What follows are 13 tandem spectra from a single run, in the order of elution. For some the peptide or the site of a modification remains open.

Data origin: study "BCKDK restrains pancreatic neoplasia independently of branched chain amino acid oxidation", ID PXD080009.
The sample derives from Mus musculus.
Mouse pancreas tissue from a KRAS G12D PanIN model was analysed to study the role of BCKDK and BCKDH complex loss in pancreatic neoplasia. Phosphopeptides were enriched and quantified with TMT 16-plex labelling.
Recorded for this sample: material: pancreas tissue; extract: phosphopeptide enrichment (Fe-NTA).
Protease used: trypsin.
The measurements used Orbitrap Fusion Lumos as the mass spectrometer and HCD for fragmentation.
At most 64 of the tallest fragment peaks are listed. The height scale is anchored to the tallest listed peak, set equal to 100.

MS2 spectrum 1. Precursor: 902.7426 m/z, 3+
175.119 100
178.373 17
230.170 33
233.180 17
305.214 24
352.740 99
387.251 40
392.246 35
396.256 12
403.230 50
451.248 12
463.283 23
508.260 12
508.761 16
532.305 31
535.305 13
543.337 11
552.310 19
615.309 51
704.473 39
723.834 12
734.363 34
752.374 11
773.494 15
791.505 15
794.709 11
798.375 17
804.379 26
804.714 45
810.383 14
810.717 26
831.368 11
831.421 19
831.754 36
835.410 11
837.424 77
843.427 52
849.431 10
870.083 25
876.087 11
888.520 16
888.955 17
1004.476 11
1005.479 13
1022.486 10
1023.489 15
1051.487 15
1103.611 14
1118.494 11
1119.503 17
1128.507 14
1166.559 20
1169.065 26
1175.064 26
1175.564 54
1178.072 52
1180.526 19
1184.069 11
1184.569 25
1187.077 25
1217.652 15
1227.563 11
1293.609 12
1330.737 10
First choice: [TMTpro]-SAS[Phospho]SDTSEELNSQDS[Phospho]PK[TMTpro]R [60%] / [TMTpro]-SASS[Phospho]DTSEELNSQDS[Phospho]PK[TMTpro]R [20%] / [TMTpro]-SASSDT[Phospho]SEELNSQDS[Phospho]PK[TMTpro]R [10%] / [TMTpro]-SASSDTS[Phospho]EELNSQDS[Phospho]PK[TMTpro]R [5%]
The fragments leave the site open.
Protein match: Na(+)/H(+) exchange regulatory cofactor NHE-RF1 (Nherf1, P70441)
Organism: Mus musculus
Peak labels, assuming the first: y1 175.119 | cleaved tag 305.214 | y3²⁺ 352.740 | y4-H3PO4²⁺ 387.251 | b1 392.246 | b2 463.283 | b3-H3PO4 532.305 | y7-H3PO4²⁺ 552.310 | y3 704.473 | b5-H3PO4 734.363 | y4-H3PO4 773.494 | b6-H3PO4 835.410 | p-H3PO4³⁺ 870.083 | y5-H3PO4 888.520 | y13-H3PO4²⁺ 888.955 | b8-H3PO4 1051.487 | y7-H3PO4 1103.611 | b9-H3PO4 1180.526 | y7-NH3 1184.569 | y8-H3PO4 1217.652 | b10-H3PO4 1293.609 | y9-H3PO4 1330.737

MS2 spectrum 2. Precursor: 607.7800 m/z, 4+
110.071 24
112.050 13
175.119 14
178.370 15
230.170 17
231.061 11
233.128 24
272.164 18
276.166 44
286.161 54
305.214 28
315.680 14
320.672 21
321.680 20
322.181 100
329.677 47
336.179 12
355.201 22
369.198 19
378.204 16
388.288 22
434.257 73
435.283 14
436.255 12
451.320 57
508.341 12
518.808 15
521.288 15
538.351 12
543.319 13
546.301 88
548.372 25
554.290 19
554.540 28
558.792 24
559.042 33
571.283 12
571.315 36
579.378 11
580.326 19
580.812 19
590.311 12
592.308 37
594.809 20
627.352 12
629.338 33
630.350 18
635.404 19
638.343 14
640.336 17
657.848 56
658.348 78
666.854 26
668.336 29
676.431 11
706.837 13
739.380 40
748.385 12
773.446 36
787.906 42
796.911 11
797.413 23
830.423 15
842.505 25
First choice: [TMTpro]-EHS[Phospho]PYGPSPLGRPPS[Phospho]ETR [55%] / [TMTpro]-EHSPY[Phospho]GPSPLGRPPS[Phospho]ETR [25%] / [TMTpro]-EHSPYGPS[Phospho]PLGRPPS[Phospho]ETR [10%]
The fragments leave the site open.
Protein match: Melanoma inhibitory activity protein 2 (Mia2, Q91ZV0)
Organism: Mus musculus
Peak labels, assuming the first: Imm-H 110.071 | y1 175.119 | y2 276.166 | b2²⁺ 286.161 | cleaved tag 305.214 | b3-H3PO4²⁺ 320.672 | b4-H3PO4²⁺ 369.198 | b1 434.257 | a2 543.319 | y10-H3PO4²⁺ 546.301 | y5-H3PO4 571.283 | b2 571.315 | y12-H3PO4²⁺ 638.343 | b3-H3PO4 640.336 | y13-H3PO4²⁺ 666.854 | y6-H3PO4 668.336 | y13-H2O²⁺ 706.837 | y14-H3PO4²⁺ 748.385 | y15-H3PO4²⁺ 796.911

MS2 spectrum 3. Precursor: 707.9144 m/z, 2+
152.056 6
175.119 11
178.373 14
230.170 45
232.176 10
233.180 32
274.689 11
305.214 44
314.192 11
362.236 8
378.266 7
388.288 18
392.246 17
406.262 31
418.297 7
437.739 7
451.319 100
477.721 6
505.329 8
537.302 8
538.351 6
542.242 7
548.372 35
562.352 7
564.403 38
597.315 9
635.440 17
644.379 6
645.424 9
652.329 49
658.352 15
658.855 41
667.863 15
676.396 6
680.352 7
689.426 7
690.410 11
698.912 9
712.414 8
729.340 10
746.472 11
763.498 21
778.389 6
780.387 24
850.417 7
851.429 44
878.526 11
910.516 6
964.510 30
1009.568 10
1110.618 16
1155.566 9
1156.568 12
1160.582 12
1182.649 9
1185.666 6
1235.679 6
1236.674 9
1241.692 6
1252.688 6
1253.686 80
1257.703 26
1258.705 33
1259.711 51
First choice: [TMTpro]-TMDQALK[TMTpro] [99%]
Monoisotopic mass: 1413.8147 Da
Error: -0.3 ppm
Cleavages seen: 6 of 6
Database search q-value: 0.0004
Peak labels: cleaved tag 305.214 | a1 378.266 | b1 406.262 | y1 451.319 | b2 537.302 | y2 564.403 | y3 635.440 | b3 652.329 | p-H2O²⁺ 698.912 | y4-NH3 746.472 | y4 763.498 | b4 780.387 | b5 851.429 | y5 878.526 | b6 964.510 | y6 1009.568

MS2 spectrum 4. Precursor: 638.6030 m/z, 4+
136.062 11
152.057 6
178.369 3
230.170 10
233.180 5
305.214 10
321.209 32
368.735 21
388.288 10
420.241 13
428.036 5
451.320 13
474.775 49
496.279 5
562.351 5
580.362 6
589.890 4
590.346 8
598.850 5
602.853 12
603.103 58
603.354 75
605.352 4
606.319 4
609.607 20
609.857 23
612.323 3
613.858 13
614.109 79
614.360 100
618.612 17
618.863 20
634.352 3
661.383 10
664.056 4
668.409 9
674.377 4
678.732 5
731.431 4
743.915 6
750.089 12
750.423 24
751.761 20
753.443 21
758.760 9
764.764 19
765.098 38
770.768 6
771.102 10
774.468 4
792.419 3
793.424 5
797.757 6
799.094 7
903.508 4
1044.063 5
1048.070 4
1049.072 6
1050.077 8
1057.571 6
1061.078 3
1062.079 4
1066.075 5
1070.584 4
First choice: [TMTpro]-DGLALEK[TMTpro]TS[Phospho]PDREK[TMTpro] [90%] / [TMTpro]-DGLALEK[TMTpro]T[Phospho]SPDREK[TMTpro] [10%]
The fragments leave the site open.
Monoisotopic mass: 2550.3876 Da
Error: -1.8 ppm
Cleavages seen: 10 of 13
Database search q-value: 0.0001
Protein match: Arginine/serine-rich coiled-coil protein 2 (Rsrc2, S4R2L4)
Organism: Mus musculus
Peak labels, assuming the first: cleaved tag 305.214 | y3²⁺ 368.735 | b1 420.241 | y1 451.320 | y5²⁺ 474.775 | a3 562.351 | y2 580.362 | b3 590.346 | p-H3PO4⁴⁺ 614.109 | p-H3PO4⁴⁺+i 614.360 | p-NH3⁴⁺ 634.352 | b4 661.383 | b7²⁺ 668.409 | b9-H3PO4²⁺ 753.443 | b5 774.468 | b9-H2O²⁺ 793.424 | b6 903.508 | y13-H2O²⁺ 1057.571

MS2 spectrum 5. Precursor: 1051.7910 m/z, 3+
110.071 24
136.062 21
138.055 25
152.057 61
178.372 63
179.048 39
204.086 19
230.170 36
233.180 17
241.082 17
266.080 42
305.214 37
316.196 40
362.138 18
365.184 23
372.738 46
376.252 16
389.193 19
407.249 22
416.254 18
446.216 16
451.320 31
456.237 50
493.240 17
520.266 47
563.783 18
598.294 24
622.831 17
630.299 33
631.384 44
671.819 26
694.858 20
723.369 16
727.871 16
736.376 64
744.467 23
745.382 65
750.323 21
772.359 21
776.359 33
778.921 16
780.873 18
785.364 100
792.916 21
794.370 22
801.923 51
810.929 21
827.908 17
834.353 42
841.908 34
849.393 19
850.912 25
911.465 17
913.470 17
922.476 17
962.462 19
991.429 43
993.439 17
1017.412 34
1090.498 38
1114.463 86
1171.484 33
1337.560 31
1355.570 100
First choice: [TMTpro]-S[Phospho]RTLS[Phospho]QSSESGTLPSGPPGHTMEVSC[Carbamidomethyl] [60%] / [TMTpro]-SRT[Phospho]LS[Phospho]QSSESGTLPSGPPGHTMEVSC[Carbamidomethyl] [40%]
The fragments leave the site open.
Protein match: Protein NDRG2 (Ndrg2, Q9QYG0)
Organism: Mus musculus
Peak labels, assuming the first: Imm-H 110.071 | y1 179.048 | y2 266.080 | cleaved tag 305.214 | b3-H3PO4²⁺ 316.196 | internal TME 362.138 | b3²⁺ 365.184 | b4-H3PO4²⁺ 372.738 | internal PPGH 389.193 | b5-H3PO4²⁺ 456.237 | internal PSGPPG 493.240 | b6-H3PO4²⁺ 520.266 | b7-H3PO4²⁺ 563.783 | b3-H3PO4 631.384 | b9-H3PO4²⁺ 671.819 | b4-H3PO4 744.467 | b12-H3PO4²⁺ 794.370 | b12-H2O²⁺ 834.353 | b13-H3PO4²⁺ 850.912 | b5-H3PO4 911.465 | b5-H2O 991.429 | y9 1017.412 | y10 1114.463 | y11 1171.484 | y13-H2O 1337.560 | y13 1355.570

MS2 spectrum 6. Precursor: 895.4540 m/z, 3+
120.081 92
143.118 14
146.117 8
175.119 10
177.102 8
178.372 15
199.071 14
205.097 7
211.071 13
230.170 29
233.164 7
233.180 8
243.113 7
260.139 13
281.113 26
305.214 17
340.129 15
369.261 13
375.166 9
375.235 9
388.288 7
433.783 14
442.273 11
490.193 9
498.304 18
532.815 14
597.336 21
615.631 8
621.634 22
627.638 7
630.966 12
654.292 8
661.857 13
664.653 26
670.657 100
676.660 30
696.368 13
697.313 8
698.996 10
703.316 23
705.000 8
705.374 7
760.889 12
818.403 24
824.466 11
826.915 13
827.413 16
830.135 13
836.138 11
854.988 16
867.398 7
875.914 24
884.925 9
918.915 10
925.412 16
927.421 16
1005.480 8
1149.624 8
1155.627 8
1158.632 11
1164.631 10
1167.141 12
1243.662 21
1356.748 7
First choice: [TMTpro]-HS[Phospho]SIS[Phospho]PVRLPLNSSLGAELSR [45%] / [TMTpro]-HSS[Phospho]IS[Phospho]PVRLPLNSSLGAELSR [35%] / [TMTpro]-HS[Phospho]S[Phospho]ISPVRLPLNSSLGAELSR [10%]
The fragments leave the site open.
Protein match: Cyclin-dependent kinase 12 (Cdk12, Q14AX6)
Organism: Mus musculus
Peak labels, assuming the first: y1 175.119 | cleaved tag 305.214 | y3 375.235 | b1 442.273 | y16²⁺ 854.988 | y12 1243.662 | y13 1356.748

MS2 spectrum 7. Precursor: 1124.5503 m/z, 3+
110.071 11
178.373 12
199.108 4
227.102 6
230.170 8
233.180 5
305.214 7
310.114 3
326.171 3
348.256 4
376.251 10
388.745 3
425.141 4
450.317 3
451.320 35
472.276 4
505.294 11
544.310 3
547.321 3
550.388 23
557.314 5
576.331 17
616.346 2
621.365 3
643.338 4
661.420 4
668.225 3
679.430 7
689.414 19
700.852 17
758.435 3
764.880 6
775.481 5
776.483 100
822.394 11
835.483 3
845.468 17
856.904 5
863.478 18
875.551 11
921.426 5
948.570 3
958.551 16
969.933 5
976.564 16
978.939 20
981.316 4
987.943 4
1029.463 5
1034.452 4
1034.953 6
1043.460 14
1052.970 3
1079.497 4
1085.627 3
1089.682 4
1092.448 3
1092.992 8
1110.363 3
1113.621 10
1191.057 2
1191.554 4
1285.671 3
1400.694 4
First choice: [TMTpro]-AEALSSLHGDDQDS[Phospho]EDEVLTVPEVK[TMTpro] [99%]
Monoisotopic mass: 3370.6314 Da
Error: -0.7 ppm
Cleavages seen: 18 of 24
Protein match: Cation-independent mannose-6-phosphate receptor (Igf2r, Q07113)
Organism: Mus musculus
Peak labels: Imm-H 110.071 | internal PE-CO 199.108 | internal PE 227.102 | cleaved tag 305.214 | internal HGD 310.114 | internal VPE 326.171 | a1 348.256 | b1 376.251 | y4²⁺ 388.745 | internal HGDD 425.141 | y1 451.320 | b2 505.294 | y2 550.388 | b8²⁺ 557.314 | b3 576.331 | b10²⁺ 643.338 | y3-H2O 661.420 | y3 679.430 | b4 689.414 | b11²⁺ 700.852 | b5-H2O 758.435 | b12²⁺ 764.880 | y4 776.483 | b13²⁺ 822.394 | a6 835.483 | b6-H2O 845.468 | b14-H3PO4²⁺ 856.904 | b6 863.478 | y5 875.551 | b15-H3PO4²⁺ 921.426 | a7 948.570 | b7-H2O 958.551 | b7 976.564 | b16-H3PO4²⁺ 978.939 | b17-H3PO4²⁺ 1043.460 | a8 1085.627 | y7 1089.682 | b17²⁺ 1092.448 | b18-H3PO4²⁺ 1092.992 | b8 1113.621 | b10 1285.671 | b11 1400.694

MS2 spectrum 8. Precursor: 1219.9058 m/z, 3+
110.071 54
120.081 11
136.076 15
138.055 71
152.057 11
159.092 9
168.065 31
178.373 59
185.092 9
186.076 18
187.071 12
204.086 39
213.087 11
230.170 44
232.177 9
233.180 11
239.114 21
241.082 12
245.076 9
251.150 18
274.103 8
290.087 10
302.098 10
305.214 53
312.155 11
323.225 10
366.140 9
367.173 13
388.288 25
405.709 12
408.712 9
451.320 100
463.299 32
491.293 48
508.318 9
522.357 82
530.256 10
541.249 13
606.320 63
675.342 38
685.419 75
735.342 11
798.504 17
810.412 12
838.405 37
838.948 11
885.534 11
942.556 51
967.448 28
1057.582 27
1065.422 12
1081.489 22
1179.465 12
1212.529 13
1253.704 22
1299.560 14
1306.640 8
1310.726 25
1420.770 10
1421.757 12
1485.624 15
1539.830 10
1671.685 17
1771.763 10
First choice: [TMTpro]-WDS[Phospho]YENMSADGEVLHTQGPVDGSLYAK[TMTpro] [99%]
Monoisotopic mass: 3656.6991 Da
Error: -1.0 ppm
Cleavages seen: 15 of 26
Protein match: Tensin-3 (Tns3, Q5SSZ5)
Organism: Mus musculus
Peak labels: Imm-H 110.071 | Imm-Y 136.076 | Imm-W 159.092 | internal AD 187.071 | internal HT 239.114 | internal LH 251.150 | internal SAD 274.103 | internal DGE 302.098 | cleaved tag 305.214 | internal PVD 312.155 | internal HTQ 367.173 | y1 451.320 | a1 463.299 | b1 491.293 | y2 522.357 | b2 606.320 | b3-H3PO4 675.342 | y3 685.419 | y4 798.504 | b4-H3PO4 838.405 | y13²⁺ 838.948 | y5 885.534 | y6 942.556 | b5-H3PO4 967.448 | y7 1057.582 | b5 1065.422 | b6-H3PO4 1081.489 | b6 1179.465 | b7-H3PO4 1212.529 | y9 1253.704 | b8-H3PO4 1299.560 | y10 1310.726 | y11-H2O 1420.770 | y11-NH3 1421.757 | b10-H3PO4 1485.624 | y12 1539.830 | b12-H3PO4 1671.685

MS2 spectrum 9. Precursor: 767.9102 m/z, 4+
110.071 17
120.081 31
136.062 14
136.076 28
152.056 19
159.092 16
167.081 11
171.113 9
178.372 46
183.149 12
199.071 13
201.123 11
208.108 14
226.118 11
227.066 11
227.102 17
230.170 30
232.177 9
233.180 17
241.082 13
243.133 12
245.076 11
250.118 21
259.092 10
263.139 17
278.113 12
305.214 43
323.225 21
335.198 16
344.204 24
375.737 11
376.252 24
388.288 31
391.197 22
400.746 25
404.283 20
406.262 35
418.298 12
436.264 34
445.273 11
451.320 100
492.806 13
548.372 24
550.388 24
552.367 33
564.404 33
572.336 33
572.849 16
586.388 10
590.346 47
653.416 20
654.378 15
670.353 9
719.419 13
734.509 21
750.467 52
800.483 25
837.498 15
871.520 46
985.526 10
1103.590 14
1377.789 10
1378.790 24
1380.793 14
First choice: [TMTpro]-TPSPLALEDTVELSS[Phospho]PPLSPTTK[TMTpro] [55%] / [TMTpro]-TPSPLALEDT[Phospho]VELSSPPLSPTTK[TMTpro] [20%] / [TMTpro]-TPSPLALEDTVELS[Phospho]SPPLSPTTK[TMTpro] [15%]
The fragments leave the site open.
Protein match: Lymphocyte-specific protein 1 (Lsp1, P19973)
Organism: Mus musculus
Peak labels, assuming the first: cleaved tag 305.214 | y4²⁺ 375.737 | b1 406.262 | y1 451.320 | y2 552.367 | b3-H2O 572.336 | y8²⁺ 572.849 | b3 590.346 | y3 653.416 | y4 750.467 | b5 800.483 | y5 837.498 | b6 871.520

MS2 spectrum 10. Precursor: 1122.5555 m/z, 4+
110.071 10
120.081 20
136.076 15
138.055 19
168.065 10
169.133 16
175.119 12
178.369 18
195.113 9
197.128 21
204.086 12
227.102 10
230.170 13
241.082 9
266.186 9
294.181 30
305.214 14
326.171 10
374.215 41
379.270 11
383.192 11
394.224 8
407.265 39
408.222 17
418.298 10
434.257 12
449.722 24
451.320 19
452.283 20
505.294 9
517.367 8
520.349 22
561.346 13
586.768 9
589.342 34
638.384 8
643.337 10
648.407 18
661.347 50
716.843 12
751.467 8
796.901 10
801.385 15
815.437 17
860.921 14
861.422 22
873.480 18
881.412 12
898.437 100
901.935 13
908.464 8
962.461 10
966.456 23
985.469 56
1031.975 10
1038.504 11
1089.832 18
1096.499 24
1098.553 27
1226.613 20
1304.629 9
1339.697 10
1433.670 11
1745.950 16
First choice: [TMTpro]-EASS[Phospho]PPTHIQLQEEMEPVEGPAPPVLIQLSPPNTDAGAR [60%] / [TMTpro]-EAS[Phospho]SPPTHIQLQEEMEPVEGPAPPVLIQLSPPNTDAGAR [30%] / anything else [10%]
The fragments leave the site open.
Protein match: Apoptotic chromatin condensation inducer in the nucleus (Acin1, Q9JIX8)
Organism: Mus musculus
Peak labels, assuming the first: Imm-H 110.071 | internal PV-CO 169.133 | y1 175.119 | internal PP 195.113 | internal PV 197.128 | internal EP 227.102 | internal PPV 294.181 | cleaved tag 305.214 | internal EPV 326.171 | y4 374.215 | internal PVEG 383.192 | internal PPVL 407.265 | b1 434.257 | y9²⁺ 449.722 | b2 505.294 | internal PPVLI 520.349 | internal PPVLIQ 648.407 | b4-H3PO4 661.347 | b10²⁺ 716.843 | y8 801.385 | y17²⁺ 873.480 | y9-NH3 881.412 | y9 898.437 | b13²⁺ 901.935 | b14²⁺ 966.456 | y10 985.469 | b15²⁺ 1031.975 | b16²⁺ 1096.499 | y11 1098.553 | y12 1226.613 | b9 1304.629 | y13 1339.697 | y17 1745.950

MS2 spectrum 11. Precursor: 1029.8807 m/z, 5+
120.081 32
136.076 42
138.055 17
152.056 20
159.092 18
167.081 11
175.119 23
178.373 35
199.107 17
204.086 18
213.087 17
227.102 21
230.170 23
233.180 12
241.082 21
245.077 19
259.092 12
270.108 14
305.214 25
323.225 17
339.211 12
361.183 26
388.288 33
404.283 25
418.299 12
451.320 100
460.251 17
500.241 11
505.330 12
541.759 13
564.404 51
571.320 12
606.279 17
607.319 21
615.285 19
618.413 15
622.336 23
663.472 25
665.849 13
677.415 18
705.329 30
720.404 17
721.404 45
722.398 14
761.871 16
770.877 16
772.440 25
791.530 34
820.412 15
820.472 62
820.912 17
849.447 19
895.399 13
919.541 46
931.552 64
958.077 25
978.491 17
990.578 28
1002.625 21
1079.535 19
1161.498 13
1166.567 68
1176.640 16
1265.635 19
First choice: [TMTpro]-RNS[Phospho]WAT[Phospho]EPTLVLDTEAK[TMTpro]DEPDWEDSPEVSTEELFVGER [85%] / anything else [15%]
Monoisotopic mass: 5144.3714 Da
Error: -0.8 ppm
Cleavages seen: 11 of 37
Protein match: Apolipoprotein B receptor (Apobr, Q8VBT6)
Organism: Mus musculus
Peak labels: Imm-F 120.081 | Imm-W 159.092 | y1 175.119 | cleaved tag 305.214 | y3 361.183 | y4 460.251 | b5²⁺ 500.241 | b6-H3PO4²⁺ 541.759 | b7-H3PO4²⁺ 606.279 | y5 607.319 | b9-H3PO4²⁺ 705.329 | y6 720.404 | b10-H3PO4²⁺ 761.871 | y7 849.447 | y8 978.491 | y9 1079.535 | y10 1166.567 | y11 1265.635

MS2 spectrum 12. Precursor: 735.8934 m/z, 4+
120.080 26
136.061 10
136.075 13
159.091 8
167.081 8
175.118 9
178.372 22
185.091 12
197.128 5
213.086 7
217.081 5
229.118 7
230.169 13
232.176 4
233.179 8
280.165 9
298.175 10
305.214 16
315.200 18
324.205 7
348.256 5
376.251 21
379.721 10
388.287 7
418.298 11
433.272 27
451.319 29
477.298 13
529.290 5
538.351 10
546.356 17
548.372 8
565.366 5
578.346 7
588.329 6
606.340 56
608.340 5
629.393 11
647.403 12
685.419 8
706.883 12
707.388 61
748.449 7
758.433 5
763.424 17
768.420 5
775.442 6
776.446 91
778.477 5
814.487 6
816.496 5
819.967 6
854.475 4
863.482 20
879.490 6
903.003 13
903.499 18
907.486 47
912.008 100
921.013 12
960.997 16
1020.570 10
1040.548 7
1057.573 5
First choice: [TMTpro]-QLTEMLPSILNQLGADS[Phospho]LTSLRR [40%] / [TMTpro]-QLTEMLPSILNQLGADSLTS[Phospho]LRR [40%] / [TMTpro]-QLTEMLPSILNQLGADSLT[Phospho]SLRR [15%]
The fragments leave the site open.
Protein match: Transcription factor BTF3 (Btf3, Q64152)
Organism: Mus musculus
Peak labels, assuming the first: internal PS-H2O 167.081 | y1 175.118 | internal PS 185.091 | internal LPS-H2O 280.165 | internal LPS 298.175 | cleaved tag 305.214 | b1 433.272 | y10-H3PO4²⁺ 529.290 | b2 546.356 | b3-H2O 629.393 | b3 647.403 | y13-H3PO4²⁺ 706.883 | a4 748.449 | b4-H2O 758.433 | y14-H3PO4²⁺ 763.424 | b4 776.446 | y7-H3PO4 814.487 | y15-H3PO4²⁺ 819.967 | y16-H3PO4²⁺ 863.482 | a5 879.490 | b5 907.486 | y17-H3PO4²⁺ 912.008 | y17²⁺ 960.997 | b6 1020.570 | y10-H3PO4 1057.573

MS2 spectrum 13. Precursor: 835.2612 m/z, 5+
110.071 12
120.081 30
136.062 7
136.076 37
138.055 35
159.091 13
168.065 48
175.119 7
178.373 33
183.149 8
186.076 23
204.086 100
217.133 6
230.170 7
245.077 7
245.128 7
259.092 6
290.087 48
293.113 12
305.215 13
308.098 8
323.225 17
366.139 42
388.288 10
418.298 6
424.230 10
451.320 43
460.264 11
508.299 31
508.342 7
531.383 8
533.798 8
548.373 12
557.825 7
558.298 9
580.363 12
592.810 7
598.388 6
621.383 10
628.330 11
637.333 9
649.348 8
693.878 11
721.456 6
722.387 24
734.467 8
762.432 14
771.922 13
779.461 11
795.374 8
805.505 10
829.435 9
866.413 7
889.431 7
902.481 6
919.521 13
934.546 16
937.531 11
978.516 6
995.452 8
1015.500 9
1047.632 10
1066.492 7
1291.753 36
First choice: [TMTpro]-ESQLPALAIYESVDDK[TMTpro]WDTLPIAEVTVEK[TMTpro] [60%] / anything else [40%]
Peak labels: Imm-Y 136.076 | Imm-W 159.091 | cleaved tag 305.215 | y1 451.320 | y2 580.363 | b3 649.348 | b4 762.432